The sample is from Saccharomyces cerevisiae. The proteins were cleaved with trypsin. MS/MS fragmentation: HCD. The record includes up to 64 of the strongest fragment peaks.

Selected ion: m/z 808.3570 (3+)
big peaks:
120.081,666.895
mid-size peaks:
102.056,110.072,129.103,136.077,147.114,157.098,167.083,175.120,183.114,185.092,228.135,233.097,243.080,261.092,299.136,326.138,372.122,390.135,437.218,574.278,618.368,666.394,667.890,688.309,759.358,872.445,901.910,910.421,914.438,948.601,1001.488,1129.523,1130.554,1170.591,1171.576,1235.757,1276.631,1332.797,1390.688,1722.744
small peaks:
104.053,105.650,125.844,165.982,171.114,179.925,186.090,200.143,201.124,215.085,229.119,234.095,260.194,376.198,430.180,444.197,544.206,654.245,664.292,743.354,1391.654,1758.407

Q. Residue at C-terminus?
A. Arginine, written R.

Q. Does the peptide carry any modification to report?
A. Modifications to report: none.

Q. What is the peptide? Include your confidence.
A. EMEVDPSNMNFQELANHFDR
Assignment confidence: 99%

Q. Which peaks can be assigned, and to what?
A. 175.120 (y1+ +R); 437.218 (y3+ +FD); 574.278 (y4+ +H); 759.358 (y6+ +AN); 872.445 (y7+ +L); 1001.488 (y8+ +E); 1276.631 (y10+ +FQ); 910.421 (y15++); 261.092 (b2+ +EM); 390.135 (b3+ +E); 901.910 (y15-NH3++); 243.080 (b2-H2O+); 372.122 (b3-H2O+); 102.056 (a1+); 233.097 (a2+); 157.098 (internal-PS-CO); 167.083 (internal-PS-H2O); 185.092 (internal-PS); 186.090 (internal-AN); 201.124 (internal-EV-CO); 229.119 (internal-EV); 299.136 (internal-PSN); 430.180 (internal-PSNM); 104.053 (immonium M); 110.072 (immonium H); 120.081 (immonium F)